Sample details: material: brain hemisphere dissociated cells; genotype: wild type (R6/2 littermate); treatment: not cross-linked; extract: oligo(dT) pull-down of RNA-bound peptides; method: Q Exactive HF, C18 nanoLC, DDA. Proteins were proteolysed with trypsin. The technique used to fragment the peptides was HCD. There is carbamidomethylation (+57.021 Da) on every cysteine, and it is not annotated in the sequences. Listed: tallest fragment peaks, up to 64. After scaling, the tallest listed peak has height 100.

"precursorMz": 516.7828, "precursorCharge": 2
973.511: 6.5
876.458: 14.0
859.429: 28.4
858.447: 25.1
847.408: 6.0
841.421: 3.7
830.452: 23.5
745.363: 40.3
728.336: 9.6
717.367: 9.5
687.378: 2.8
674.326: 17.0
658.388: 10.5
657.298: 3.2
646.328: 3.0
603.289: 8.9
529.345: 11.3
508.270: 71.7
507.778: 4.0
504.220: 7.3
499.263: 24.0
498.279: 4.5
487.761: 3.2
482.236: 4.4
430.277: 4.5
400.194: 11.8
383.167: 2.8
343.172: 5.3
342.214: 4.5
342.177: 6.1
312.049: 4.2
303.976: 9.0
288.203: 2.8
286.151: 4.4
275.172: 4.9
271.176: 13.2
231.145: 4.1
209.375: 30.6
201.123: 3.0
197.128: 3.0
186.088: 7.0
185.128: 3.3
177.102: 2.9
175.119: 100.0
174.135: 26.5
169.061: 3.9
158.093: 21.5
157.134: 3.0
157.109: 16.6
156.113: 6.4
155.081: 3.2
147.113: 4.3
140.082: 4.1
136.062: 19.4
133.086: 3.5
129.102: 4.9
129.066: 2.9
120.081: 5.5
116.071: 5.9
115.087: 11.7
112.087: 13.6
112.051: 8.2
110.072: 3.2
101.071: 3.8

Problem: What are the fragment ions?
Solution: 175.119 (y1), 288.203 (y2), 430.277 (y4), 529.345 (y5), 658.388 (y6), 876.458 (y7), 504.220 (b3), 603.289 (b4), 674.326 (b5), 745.363 (b6), 858.447 (b7), 157.109 (y1-H2O), 158.093 (y1-NH3), 271.176 (y2-NH3), 342.214 (y3-NH3), 859.429 (y7-NH3), 657.298 (b5-NH3), 728.336 (b6-NH3), 841.421 (b7-NH3), 646.328 (a5), 717.367 (a6), 830.452 (a7), 507.778 (p-H2O²⁺), 508.270 (p-NH3²⁺), 157.134 (internal AL-CO), 185.128 (internal AL), 112.087 (Imm-R-NH3)

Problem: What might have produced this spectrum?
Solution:
* RW[Dioxidation]EVAALR | 90%